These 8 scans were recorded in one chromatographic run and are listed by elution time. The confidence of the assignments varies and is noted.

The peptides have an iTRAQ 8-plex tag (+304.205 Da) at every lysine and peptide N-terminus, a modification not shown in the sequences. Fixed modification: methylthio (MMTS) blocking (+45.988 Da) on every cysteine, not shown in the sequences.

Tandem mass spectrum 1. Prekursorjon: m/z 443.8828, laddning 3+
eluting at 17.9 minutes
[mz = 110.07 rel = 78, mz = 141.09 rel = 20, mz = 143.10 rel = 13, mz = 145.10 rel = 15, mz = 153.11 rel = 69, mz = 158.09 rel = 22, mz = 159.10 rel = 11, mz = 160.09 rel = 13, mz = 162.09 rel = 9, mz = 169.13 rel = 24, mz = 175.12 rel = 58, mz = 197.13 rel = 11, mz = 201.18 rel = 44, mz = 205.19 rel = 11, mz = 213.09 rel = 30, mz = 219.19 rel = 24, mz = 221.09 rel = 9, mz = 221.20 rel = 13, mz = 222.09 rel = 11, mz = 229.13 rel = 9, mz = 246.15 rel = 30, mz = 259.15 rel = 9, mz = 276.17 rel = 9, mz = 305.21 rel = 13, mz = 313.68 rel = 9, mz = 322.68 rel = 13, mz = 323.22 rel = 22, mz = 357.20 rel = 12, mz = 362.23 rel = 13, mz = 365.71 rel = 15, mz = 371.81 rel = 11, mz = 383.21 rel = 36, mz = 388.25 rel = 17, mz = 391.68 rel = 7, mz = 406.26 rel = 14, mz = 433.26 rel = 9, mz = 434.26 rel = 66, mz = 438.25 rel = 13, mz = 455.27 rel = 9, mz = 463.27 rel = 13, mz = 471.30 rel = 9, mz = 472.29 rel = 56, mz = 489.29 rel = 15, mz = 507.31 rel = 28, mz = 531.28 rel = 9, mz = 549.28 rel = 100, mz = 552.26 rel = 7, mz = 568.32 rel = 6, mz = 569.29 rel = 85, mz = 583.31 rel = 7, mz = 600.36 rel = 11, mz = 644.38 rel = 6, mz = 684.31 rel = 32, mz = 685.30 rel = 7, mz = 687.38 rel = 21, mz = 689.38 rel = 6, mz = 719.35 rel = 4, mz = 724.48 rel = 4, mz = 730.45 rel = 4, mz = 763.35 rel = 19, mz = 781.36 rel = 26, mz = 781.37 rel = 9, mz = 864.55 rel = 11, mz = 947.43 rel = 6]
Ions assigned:
- y1, 175.12
- y2, 246.15
- y3, 383.21
- y5, 569.29
- y6, 684.31
- y7, 781.36
- b1, 434.26
- b2, 549.28
- b6, 947.43
- y2-17, 229.13
- y5-17, 552.26
- y7-18, 763.35
- b2-18, 531.28
- a1, 406.26
- internal DP, 213.09
- immonium H, 110.07
- cleaved tag, 305.21
Candidates: {"EDPDGEHAR": "confident"}
Modifications: only the fixed ones
Molecular formula: C47[13C]7H84N17[15N]O21
Protein: Heterogeneous nuclear ribonucleoprotein M (HNRNPM, P52272)
Observed mass: 1328.627 Da

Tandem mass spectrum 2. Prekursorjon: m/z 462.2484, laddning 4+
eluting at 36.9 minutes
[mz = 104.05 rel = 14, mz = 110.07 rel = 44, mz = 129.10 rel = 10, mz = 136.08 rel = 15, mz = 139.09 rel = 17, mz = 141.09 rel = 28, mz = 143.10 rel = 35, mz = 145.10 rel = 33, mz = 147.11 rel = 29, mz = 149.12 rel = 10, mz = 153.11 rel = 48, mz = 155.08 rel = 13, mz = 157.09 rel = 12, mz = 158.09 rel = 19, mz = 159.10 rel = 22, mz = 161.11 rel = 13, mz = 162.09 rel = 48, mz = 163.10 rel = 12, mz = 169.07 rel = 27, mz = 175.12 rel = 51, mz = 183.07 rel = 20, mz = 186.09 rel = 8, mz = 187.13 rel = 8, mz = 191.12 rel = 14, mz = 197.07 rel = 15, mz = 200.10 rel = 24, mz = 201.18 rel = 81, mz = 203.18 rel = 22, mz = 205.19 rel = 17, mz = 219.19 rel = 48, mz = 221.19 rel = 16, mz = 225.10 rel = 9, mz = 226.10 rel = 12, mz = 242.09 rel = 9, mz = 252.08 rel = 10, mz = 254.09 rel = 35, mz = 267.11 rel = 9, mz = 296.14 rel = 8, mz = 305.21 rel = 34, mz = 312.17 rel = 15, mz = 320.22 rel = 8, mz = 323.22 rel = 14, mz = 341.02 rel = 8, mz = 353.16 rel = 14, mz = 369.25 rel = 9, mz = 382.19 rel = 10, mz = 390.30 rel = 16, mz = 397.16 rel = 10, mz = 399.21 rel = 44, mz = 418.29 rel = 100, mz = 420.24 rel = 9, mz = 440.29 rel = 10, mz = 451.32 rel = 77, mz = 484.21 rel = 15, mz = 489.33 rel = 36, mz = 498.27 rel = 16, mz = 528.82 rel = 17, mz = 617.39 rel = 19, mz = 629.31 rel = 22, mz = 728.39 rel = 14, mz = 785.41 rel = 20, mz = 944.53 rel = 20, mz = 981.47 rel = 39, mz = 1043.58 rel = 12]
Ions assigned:
- y1, 175.12
- y2, 312.17
- y3, 399.21
- y4, 498.27
- y5, 629.31
- y6, 728.39
- y7, 785.41
- b1, 418.29
- b2, 489.33
- b3, 617.39
- a1, 390.30
- immonium M, 104.05
- immonium H, 110.07
- cleaved tag, 305.21
Candidates: {"LAQSNGWGVMVSHR": "confident"}
Modifications: only the fixed ones
Molecular formula: C73[13C]7H128N25[15N]O22S
Protein: Beta-enolase (ENO3, P13929)
Observed mass: 1844.964 Da

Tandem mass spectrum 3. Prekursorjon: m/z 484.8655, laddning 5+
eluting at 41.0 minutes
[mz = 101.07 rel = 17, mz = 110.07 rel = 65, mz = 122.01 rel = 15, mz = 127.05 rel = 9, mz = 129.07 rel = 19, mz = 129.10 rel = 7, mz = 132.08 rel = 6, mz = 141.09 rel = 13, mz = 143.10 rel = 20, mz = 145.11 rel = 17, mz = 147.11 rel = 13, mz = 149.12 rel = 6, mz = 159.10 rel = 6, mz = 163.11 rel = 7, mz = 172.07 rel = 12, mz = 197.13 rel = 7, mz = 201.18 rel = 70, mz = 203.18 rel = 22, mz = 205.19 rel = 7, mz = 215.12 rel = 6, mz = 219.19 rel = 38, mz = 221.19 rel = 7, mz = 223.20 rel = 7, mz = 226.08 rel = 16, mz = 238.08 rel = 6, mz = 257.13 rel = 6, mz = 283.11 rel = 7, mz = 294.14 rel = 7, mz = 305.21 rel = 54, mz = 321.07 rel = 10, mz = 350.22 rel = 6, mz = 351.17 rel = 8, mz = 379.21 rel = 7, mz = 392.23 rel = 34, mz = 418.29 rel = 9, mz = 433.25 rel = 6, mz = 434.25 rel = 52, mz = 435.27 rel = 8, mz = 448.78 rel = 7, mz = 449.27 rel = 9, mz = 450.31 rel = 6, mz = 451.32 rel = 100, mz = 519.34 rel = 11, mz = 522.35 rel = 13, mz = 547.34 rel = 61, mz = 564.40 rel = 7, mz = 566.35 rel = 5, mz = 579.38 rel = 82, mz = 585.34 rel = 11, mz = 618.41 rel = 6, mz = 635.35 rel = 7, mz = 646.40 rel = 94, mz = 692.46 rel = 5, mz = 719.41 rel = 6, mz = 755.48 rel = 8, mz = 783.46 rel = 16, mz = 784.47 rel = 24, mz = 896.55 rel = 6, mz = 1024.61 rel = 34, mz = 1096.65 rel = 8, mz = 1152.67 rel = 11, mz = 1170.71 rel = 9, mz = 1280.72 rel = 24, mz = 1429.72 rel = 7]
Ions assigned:
- y1, 451.32
- y2, 522.35
- y3, 579.38
- y4, 692.46
- b1, 434.25
- b2, 547.34
- b3, 646.40
- b4, 783.46
- b4^2, 392.23
- b5, 896.55
- b5^2, 448.78
- b6, 1024.61
- b8, 1152.67
- b9, 1280.72
- b10, 1429.72
- a2, 519.34
- a3, 618.41
- internal AG, 129.07
- internal GN, 172.07
- immonium Q, 101.07
- immonium H, 110.07
- cleaved tag, 305.21
Candidates: {"EIVHIQAGQCGNQIGAK": "tentative", "EIVHLQAGQCGNQIGAK": "tentative"}
Observed mass: 2419.291 Da

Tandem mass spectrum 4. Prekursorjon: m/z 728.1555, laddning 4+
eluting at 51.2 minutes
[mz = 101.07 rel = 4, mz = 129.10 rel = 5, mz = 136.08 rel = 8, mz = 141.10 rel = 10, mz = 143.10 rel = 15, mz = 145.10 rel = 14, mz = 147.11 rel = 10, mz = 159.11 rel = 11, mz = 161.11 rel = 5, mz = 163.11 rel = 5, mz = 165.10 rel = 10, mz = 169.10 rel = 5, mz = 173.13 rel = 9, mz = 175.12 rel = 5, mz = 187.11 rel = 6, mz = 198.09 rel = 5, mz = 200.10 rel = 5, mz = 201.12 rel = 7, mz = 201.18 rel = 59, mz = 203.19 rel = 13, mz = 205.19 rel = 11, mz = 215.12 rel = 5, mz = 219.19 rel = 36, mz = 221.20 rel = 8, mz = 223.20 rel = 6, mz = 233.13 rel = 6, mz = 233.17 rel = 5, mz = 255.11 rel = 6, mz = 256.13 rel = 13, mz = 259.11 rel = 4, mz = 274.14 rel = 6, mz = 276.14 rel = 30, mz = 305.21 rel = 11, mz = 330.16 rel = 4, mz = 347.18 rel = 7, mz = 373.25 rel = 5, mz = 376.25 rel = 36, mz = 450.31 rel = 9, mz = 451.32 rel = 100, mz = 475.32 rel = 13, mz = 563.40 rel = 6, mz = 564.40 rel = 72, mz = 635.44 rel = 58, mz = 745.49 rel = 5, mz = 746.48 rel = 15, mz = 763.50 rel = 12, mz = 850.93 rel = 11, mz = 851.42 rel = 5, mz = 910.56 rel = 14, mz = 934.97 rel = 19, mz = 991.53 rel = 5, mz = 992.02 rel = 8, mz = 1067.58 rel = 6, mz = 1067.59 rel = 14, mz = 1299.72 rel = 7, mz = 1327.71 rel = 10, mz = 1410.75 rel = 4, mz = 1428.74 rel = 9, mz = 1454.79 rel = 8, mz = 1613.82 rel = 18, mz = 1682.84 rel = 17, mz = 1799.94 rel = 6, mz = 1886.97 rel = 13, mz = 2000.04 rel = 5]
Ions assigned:
- y1, 451.32
- y2, 564.40
- y3, 635.44
- y4, 763.50
- y5, 910.56
- b1, 376.25
- b2, 475.32
- b7, 1067.58
- b9, 1327.71
- b10, 1428.74
- b12, 1613.82
- b13^2, 850.93
- b14, 1799.94
- b15, 1886.97
- b16, 2000.04
- y4-17, 746.48
- b10-18, 1410.75
- b13-18, 1682.84
- b15-18^2, 934.97
- b16-18^2, 991.53
- b16-17^2, 992.02
- internal SV-28, 159.11
- internal SV-18, 169.10
- internal VT-28, 173.13
- internal SV, 187.11
- internal QA, 200.10
- internal VT, 201.12
- internal FQ, 276.14
- immonium Y, 136.08
- cleaved tag, 305.21
Candidates: {"AVTGYRDPYTGQSVSLFQALK": "confident"}
Modifications: only the fixed ones
Molecular formula: C118[13C]14H209N33[15N]2O38
Protein: Plectin (PLEC, Q15149)
Observed mass: 2908.593 Da

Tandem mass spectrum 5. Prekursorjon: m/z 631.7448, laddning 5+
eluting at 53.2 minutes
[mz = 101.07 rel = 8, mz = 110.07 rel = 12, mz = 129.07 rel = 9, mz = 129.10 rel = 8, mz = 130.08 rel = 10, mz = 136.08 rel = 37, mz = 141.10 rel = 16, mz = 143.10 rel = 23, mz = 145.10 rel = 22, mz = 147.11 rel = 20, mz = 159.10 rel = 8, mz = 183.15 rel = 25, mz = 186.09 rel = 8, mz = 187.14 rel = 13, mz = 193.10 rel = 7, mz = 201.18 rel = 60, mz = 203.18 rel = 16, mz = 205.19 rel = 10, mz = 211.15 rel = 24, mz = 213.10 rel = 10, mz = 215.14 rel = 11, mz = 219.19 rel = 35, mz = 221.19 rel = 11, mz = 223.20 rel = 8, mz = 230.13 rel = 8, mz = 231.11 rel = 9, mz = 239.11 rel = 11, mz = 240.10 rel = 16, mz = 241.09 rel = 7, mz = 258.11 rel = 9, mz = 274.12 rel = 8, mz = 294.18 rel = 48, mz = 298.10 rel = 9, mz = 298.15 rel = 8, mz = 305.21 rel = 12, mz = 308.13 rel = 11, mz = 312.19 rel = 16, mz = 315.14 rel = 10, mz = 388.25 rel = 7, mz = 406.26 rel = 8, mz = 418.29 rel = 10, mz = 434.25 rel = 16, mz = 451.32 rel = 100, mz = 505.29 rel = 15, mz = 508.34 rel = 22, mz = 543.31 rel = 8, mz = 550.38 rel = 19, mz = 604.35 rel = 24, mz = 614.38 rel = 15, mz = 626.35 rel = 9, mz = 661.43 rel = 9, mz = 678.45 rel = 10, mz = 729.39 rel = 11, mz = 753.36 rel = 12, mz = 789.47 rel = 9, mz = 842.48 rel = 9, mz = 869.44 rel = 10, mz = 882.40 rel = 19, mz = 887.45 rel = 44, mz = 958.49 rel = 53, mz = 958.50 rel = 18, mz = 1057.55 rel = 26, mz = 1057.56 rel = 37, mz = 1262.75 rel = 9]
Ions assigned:
- y1, 451.32
- y2, 550.38
- y3, 678.45
- b1, 406.26
- b2, 543.31
- b5, 887.45
- b6, 958.49
- b7, 1057.55
- y3-17, 661.43
- y4-17, 789.47
- b3-18, 626.35
- b5-18, 869.44
- internal PLT-18, 294.18
- internal PLT, 312.19
- immonium Q, 101.07
- immonium H, 110.07
- immonium Y, 136.08
Candidates: {"THTQDAVPLTLGQEFSGYVQQVK": "fairly confident"}
Modifications: only the fixed ones
Molecular formula: C127[13C]14H224N36[15N]2O43
Protein: Fumarate hydratase, mitochondrial (FH, P07954)
Observed mass: 3153.688 Da

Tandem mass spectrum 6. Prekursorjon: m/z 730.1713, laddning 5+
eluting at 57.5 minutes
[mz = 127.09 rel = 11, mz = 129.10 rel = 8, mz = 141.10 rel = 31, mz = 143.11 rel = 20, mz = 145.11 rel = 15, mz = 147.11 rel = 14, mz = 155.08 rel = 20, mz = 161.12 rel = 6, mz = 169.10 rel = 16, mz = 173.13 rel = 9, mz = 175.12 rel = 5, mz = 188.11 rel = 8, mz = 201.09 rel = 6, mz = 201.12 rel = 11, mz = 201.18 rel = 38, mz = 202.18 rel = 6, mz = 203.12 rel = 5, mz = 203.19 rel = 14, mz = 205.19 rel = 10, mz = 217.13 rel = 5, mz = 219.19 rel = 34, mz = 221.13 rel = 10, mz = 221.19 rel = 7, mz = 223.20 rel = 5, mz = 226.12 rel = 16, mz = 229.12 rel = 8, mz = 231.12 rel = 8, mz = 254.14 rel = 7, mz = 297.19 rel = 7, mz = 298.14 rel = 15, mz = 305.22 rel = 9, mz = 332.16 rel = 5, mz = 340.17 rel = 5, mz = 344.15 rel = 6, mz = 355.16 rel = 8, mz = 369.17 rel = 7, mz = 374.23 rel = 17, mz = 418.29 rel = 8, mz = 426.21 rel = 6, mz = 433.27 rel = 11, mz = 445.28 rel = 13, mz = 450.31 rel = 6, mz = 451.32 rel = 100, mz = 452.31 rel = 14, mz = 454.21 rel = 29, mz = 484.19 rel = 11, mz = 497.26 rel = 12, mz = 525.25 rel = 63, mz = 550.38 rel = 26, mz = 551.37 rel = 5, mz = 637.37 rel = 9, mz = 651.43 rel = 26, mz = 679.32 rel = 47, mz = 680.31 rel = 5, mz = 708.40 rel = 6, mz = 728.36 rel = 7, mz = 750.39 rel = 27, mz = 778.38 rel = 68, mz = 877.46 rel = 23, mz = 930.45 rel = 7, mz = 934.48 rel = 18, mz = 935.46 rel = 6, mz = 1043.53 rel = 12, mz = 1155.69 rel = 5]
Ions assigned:
- y1, 451.32
- y2, 550.38
- y3, 651.43
- b1, 454.21
- b2, 525.25
- b4, 679.32
- b5, 778.38
- b6, 877.46
- b7, 934.48
- a1, 426.21
- a5, 750.39
- internal AP-28, 141.10
- internal AP, 169.10
- internal TV-28, 173.13
- internal TV, 201.12
- internal DI, 229.12
Candidates: {"CAPGVVGPAEADIDFDIIRNDNDTFTVK": "fairly confident"}
Modifications: only the fixed ones
Molecular formula: C145[13C]14H252N40[15N]2O51S2
Protein: Filamin-A (FLNA, P21333)
Observed mass: 3645.820 Da

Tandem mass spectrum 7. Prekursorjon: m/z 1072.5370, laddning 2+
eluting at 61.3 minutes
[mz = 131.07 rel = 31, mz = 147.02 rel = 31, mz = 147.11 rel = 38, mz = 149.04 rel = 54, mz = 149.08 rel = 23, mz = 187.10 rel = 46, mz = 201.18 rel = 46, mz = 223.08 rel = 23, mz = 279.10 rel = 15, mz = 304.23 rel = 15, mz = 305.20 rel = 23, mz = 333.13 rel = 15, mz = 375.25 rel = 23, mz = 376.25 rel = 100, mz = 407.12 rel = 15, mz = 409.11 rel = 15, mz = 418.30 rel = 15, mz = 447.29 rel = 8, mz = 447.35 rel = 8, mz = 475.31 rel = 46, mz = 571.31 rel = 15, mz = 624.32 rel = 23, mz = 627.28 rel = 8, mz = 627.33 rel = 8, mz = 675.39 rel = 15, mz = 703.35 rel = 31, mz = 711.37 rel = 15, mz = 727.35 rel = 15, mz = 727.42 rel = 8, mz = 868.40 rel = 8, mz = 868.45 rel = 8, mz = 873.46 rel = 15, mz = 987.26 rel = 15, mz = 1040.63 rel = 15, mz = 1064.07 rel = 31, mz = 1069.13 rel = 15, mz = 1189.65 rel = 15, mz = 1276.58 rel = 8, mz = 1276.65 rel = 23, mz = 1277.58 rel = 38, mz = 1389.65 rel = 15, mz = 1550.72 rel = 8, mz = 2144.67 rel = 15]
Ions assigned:
- y6, 703.35
- y8, 873.46
- y12, 1276.65
- b1, 376.25
- b2, 475.31
- b3, 624.32
- b5, 868.45
Candidates: {"AVCMLSNTTAVAEAWAR": "fairly confident"}
Modifications: only the fixed ones
Molecular formula: C84[13C]7H150N25[15N]O27S3
Protein: Tubulin alpha-1C chain (TUBA1C, Q9BQE3)
Observed mass: 2143.059 Da

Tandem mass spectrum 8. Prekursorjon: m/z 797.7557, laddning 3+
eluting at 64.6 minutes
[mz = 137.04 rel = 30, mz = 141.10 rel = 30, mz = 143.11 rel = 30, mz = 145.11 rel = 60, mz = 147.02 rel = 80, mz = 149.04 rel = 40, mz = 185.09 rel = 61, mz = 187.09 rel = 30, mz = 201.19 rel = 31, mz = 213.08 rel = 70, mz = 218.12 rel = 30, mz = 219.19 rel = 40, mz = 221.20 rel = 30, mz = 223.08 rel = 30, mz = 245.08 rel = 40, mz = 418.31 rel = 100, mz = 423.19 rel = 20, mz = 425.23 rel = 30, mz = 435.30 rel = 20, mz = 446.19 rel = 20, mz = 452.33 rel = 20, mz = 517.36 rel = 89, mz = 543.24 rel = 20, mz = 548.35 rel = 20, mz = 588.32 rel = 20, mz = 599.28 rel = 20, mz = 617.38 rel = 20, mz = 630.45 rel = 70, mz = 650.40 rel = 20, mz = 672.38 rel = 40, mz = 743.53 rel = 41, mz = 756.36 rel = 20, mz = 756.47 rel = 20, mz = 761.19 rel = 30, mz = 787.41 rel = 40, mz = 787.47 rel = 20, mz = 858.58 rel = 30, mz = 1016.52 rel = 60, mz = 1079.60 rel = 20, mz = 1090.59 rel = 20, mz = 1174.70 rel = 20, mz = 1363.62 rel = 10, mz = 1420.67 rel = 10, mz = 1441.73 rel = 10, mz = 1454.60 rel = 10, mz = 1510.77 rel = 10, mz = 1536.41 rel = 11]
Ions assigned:
- y6, 672.38
- y7, 787.41
- y9, 1016.52
- b2, 517.36
- b3, 630.45
- b4, 743.53
Candidates: {"LVILDEADAMTQDAQNALR": "fairly confident"}
Modifications: only the fixed ones
Molecular formula: C94[13C]7H171N28[15N]O35S
Protein: Replication factor C subunit 5 (RFC5, P40937)
Observed mass: 2390.245 Da

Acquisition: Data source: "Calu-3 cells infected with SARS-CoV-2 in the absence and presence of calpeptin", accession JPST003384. The sample was prepared from Homo sapiens. Recorded for this sample: strain: Calu-3; material: cells. The peptides result from digestion with trypsin. Instrument used: TripleTOF 5600.